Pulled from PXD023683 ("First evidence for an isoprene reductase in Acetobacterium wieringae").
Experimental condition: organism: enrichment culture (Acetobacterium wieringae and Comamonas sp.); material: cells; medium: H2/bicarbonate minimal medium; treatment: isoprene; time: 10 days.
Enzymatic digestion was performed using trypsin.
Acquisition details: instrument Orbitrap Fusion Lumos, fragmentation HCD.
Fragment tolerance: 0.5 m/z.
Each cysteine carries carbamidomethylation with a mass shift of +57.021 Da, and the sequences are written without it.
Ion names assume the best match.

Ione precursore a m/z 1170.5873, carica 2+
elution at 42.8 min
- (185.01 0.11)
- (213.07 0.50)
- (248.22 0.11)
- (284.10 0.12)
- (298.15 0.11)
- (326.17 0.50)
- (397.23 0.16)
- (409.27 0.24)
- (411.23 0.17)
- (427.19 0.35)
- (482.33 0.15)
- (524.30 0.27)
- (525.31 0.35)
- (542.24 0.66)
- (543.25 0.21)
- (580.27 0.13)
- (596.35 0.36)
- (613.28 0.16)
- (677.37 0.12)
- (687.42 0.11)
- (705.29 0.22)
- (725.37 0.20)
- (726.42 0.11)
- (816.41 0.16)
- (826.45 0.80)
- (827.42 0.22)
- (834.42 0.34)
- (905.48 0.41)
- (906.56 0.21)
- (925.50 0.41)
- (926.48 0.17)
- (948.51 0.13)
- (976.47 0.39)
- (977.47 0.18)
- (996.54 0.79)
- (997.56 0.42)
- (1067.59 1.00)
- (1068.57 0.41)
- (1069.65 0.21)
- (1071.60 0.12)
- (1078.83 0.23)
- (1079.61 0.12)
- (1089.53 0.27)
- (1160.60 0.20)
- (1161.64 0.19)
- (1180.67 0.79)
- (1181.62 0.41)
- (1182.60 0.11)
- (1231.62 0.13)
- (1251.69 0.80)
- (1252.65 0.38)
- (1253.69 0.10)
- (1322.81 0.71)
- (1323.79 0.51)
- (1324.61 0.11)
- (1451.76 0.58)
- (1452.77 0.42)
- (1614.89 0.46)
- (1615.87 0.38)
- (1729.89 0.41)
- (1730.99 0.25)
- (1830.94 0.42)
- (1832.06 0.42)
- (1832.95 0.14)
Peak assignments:
mz,ion
248.22,y2
411.23,y3
525.31,y4
596.35,y5
725.37,y6
826.45,y7
925.50,y8
996.54,y9
1067.59,y10
1180.67,y11
1251.69,y12
1322.81,y13
1451.76,y14
1614.89,y15
1729.89,y16
1830.94,y17
1078.83,y20++
397.23,b4
726.42,b7
1089.53,b10
1160.60,b11
1071.60,b10-H2O
482.33,a5
827.42,y7 M+1
926.48,y8 M+1
997.56,y9 M+1
1068.57,y10 M+1
1181.62,y11 M+1
1252.65,y12 M+1
1323.79,y13 M+1
1452.77,y14 M+1
1730.99,y16 M+1
1832.06,y17 M+1
Candidate: IAPDLTDYEAALAAVTEANYTK
Posterior probability: 99%
Could also be: none close
PTMs: none
Share of listed intensity explained: 65%
Measured neutral mass: 2339.160 Da